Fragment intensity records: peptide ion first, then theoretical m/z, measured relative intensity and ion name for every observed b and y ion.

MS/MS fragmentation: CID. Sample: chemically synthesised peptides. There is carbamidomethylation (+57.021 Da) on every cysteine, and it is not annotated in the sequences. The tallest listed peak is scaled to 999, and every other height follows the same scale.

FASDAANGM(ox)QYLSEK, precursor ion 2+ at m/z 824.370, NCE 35
(276.155,66) [y2]
(306.145,54) [b3]
(363.187,792) [y3]
(421.172,118) [b4]
(476.271,402) [y4]
(492.209,205) [b5]
(543.250,23) [y9++]
(563.246,245) [b6]
(578.769,31) [y10++]
(614.287,32) [y11++]
(639.335,296) [y5]
(671.801,35) [y12++]
(677.289,169) [b7]
(715.317,407) [y13++]
(734.310,57) [b8]
(767.393,346) [y6]
(881.346,56) [b9]
(914.429,134) [y7]
(971.450,916) [y8]
(1009.404,116) [b10]
(1085.493,999) [y9]
(1156.530,679) [y10]
(1172.468,102) [b11]
(1227.567,258) [y11]
(1285.552,405) [b12]
(1342.594,62) [y12]
(1372.584,78) [b13]
(1429.626,45) [y13]
(1500.663,9) [y14]
(1501.626,103) [b14]

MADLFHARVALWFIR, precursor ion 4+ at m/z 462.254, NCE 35
(175.119,16) [y1]
(203.085,8) [b2]
(218.139,4) [y3++]
(288.203,15) [y2]
(311.179,7) [y4++]
(314.825,1) [b8+++]
(318.112,4) [b3]
(354.219,1) [y8+++]
(358.165,6) [b6++]
(403.240,6) [y6++]
(409.222,8) [b11+++]
(423.584,22) [y10+++]
(431.196,1) [b4]
(435.271,43) [y3]
(452.774,49) [y7++]
(471.734,9) [b8++]
(472.607,11) [y11+++]
(510.302,50) [y12+++]
(520.271,3) [b13+++]
(521.269,2) [b9++]
(530.824,9) [y8++]
(548.644,264) [y13+++]
(556.787,11) [b10++]
(566.343,40) [y9++]
(572.323,999) [y14+++]
(578.264,4) [b5]
(613.329,36) [b11++]
(621.351,27) [y4]
(634.872,31) [y10++]
(706.369,11) [b12++]
(708.407,24) [y11++]
(715.323,1) [b6]
(734.435,5) [y5]
(764.949,9) [y12++]
(779.903,4) [b13++]
(805.472,2) [y6]
(822.462,1) [y13++]
(904.540,1) [y7]
(1225.651,1) [b11]

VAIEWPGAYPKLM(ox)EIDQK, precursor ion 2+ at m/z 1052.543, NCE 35
(390.198,16) [y3]
(413.239,30) [b4]
(503.282,22) [y4]
(559.300,6) [y9++]
(599.319,84) [b5]
(632.325,11) [y5]
(640.831,1) [y10++]
(663.366,1) [b12++]
(676.350,4) [y11++]
(696.372,13) [b6]
(704.861,11) [y12++]
(753.387,141) [y13++]
(753.393,141) [b7]
(779.360,40) [y6]
(801.405,20) [b14++]
(824.430,45) [b8]
(846.427,275) [y14++]
(857.947,11) [b15++]
(892.444,18) [y7]
(910.948,63) [y15++]
(967.490,73) [y16++]
(979.490,27) [b17++]
(987.493,110) [b9]
(1003.009,4) [y17++]
(1020.539,999) [y8]
(1084.546,2) [b10]
(1117.592,233) [y9]
(1212.641,6) [b11]
(1280.656,110) [y10]
(1325.725,20) [b12]
(1351.693,26) [y11]
(1408.714,75) [y12]
(1472.761,10) [b13]
(1505.767,675) [y13]
(1601.803,18) [b14]
(1691.846,32) [y14]
(1714.887,29) [b15]
(1820.889,3) [y15]
(1829.914,165) [b16]
(1933.973,1) [y16]
(1957.973,4) [b17]

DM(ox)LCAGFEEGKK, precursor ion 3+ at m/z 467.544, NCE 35
(138.108,2) [y2++]
(147.113,43) [y1]
(166.618,6) [y3++]
(231.140,17) [y4++]
(263.070,150) [b2]
(275.208,15) [y2]
(295.661,19) [y5++]
(332.229,42) [y3]
(369.195,35) [y6++]
(376.154,65) [b3]
(433.224,116) [y8++]
(461.272,52) [y4]
(513.240,558) [y9++]
(536.184,47) [b4]
(569.782,999) [y10++]
(590.314,78) [y5]
(607.221,31) [b5]
(627.760,47) [b11++]
(643.299,40) [y11++]
(664.243,45) [b6]
(737.383,19) [y6]
(794.404,25) [y7]
(811.311,12) [b7]
(865.441,33) [y8]
(940.354,3) [b8]
(1025.472,2) [y9]
(1069.396,1) [b9]
(1126.418,1) [b10]

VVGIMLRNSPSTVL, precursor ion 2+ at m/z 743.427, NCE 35
(231.170,16) [y2]
(256.166,13) [b3]
(332.218,11) [y3]
(369.250,39) [b4]
(385.241,48) [b7++]
(419.250,6) [y4]
(437.243,7) [y8++]
(442.263,10) [b8++]
(485.779,14) [b9++]
(500.290,42) [b5]
(516.303,326) [y5]
(534.305,20) [b10++]
(559.305,4) [y10++]
(577.821,11) [b11++]
(603.335,82) [y6]
(613.374,105) [b6]
(615.847,21) [y11++]
(628.345,339) [b12++]
(644.358,109) [y12++]
(677.879,999) [b13++]
(693.892,53) [y13++]
(717.378,50) [y7]
(769.475,93) [b7]
(873.479,99) [y8]
(883.518,66) [b8]
(970.550,488) [b9]
(986.563,95) [y9]
(1067.603,19) [b10]
(1117.603,142) [y10]
(1154.635,55) [b11]
(1230.688,9) [y11]
(1255.683,89) [b12]
(1287.709,32) [y12]
(1354.751,16) [b13]

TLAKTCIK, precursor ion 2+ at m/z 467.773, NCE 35
(147.113,137) [y1]
(215.139,332) [b2]
(258.163,44) [b5++]
(260.197,81) [y2]
(261.141,30) [y4++]
(286.176,136) [b3]
(325.189,77) [y5++]
(338.178,86) [b6++]
(360.707,457) [y6++]
(394.720,162) [b7++]
(414.271,145) [b4]
(417.249,377) [y7++]
(515.319,67) [b5]
(521.275,417) [y4]
(649.370,531) [y5]
(675.349,175) [b6]
(720.407,999) [y6]
(788.433,349) [b7]
(833.491,17) [y7]